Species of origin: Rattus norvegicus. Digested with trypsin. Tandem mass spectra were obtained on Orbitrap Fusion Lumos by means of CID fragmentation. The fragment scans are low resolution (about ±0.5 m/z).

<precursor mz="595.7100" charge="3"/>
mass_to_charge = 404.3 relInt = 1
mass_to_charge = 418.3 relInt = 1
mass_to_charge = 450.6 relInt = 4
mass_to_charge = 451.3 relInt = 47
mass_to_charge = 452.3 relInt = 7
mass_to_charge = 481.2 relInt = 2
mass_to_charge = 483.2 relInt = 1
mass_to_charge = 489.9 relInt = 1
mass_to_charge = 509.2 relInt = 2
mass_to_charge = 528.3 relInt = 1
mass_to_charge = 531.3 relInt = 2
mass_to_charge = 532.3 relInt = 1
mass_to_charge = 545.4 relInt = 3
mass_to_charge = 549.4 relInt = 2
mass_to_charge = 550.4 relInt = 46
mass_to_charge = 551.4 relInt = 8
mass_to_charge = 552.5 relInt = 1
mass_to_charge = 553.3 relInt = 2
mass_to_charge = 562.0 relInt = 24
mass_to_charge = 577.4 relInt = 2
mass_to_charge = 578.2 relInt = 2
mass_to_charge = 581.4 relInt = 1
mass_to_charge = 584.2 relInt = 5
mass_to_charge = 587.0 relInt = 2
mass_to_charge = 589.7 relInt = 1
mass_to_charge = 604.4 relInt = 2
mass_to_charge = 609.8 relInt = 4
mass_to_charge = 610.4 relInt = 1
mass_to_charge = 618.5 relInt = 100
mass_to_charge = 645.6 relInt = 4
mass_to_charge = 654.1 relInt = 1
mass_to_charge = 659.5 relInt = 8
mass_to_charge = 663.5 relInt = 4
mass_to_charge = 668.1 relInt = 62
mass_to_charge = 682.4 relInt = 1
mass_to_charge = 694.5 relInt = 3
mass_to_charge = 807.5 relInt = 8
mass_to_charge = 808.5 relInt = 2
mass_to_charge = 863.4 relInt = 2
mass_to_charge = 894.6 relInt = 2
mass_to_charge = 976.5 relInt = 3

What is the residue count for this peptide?
10 amino acid residues.

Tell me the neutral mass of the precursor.
It comes to 1784.108 Da, via (m/z − 1.00728) × 3.

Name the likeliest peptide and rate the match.
[+304.2071]-ILYISNNLVK[+304.2071] [99%]

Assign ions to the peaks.
ion	m/z
y1	451.3
y2	550.4
y3	663.5
b3	694.5
b4	807.5
b7++	562.0
b8++	618.5
b9++	668.1
y1 13C	452.3
y2 13C	551.4
b4 13C	808.5

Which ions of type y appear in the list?
y1, y2 and y3.

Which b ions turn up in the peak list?
b3, b4, b7, b8 and b9.

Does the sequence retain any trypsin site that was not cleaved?
Zero.

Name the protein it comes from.
Dynein axonemal light chain 1 (Dnal1, A0A096MJZ0), residues 119 to 128.